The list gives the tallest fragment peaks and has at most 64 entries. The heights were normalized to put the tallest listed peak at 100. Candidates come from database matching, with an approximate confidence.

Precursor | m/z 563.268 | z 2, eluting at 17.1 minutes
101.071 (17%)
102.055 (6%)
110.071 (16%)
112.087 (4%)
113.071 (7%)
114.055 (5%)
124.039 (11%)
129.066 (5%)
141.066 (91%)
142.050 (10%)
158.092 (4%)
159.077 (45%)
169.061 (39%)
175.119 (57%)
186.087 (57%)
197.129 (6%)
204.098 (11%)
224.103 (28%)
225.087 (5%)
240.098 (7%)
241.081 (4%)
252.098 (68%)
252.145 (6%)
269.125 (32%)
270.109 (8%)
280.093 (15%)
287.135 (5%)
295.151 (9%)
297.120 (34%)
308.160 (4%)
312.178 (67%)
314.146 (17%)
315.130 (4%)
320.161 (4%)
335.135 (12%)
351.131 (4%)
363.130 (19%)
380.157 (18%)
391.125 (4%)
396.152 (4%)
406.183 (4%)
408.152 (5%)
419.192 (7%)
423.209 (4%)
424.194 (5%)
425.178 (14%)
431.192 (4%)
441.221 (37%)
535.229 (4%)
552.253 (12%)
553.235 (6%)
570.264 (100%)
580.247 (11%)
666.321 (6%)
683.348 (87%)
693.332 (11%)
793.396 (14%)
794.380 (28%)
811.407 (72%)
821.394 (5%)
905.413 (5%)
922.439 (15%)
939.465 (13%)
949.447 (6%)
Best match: [Carbamidomethyl]-EQQIEEHR
Confidence in the match: moderate
Other candidates: E[Carbamidomethyl]QQIEEHR - very weak
From protein: Drebrin (DBN1, Q16643)
Ions assigned (first sequence): 101.071 imm Q; 102.055 imm E; 110.071 imm H; 112.087 imm R-NH3; 158.092 y1-NH3+; 159.077 a1+; 175.119 y1+; 287.135 a2+; 295.151 y2-NH3+; 297.120 b2-H2O+; 312.178 y2+; 315.130 b2+; 396.152 internal EEH; 423.209 y3-H2O+; 424.194 y3-NH3+; 425.178 b3-H2O+; 441.221 y3+; 552.253 y4-H2O+; 553.235 y4-NH3+; 570.264 y4+; 666.321 y5-NH3+; 683.348 y5+; 793.396 y6-H2O+; 794.380 y6-NH3+; 811.407 y6+; 922.439 y7-NH3+; 939.465 y7+

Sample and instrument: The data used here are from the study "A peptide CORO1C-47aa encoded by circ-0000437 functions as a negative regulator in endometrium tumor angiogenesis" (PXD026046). Organism: Homo sapiens. Conditions of this sample: strain: Ishikawa; material: cells; treatment: anti-HA immunoprecipitation. Digestion of the proteins employed trypsin. Which instrument and fragmentation? LTQ Orbitrap Elite and HCD.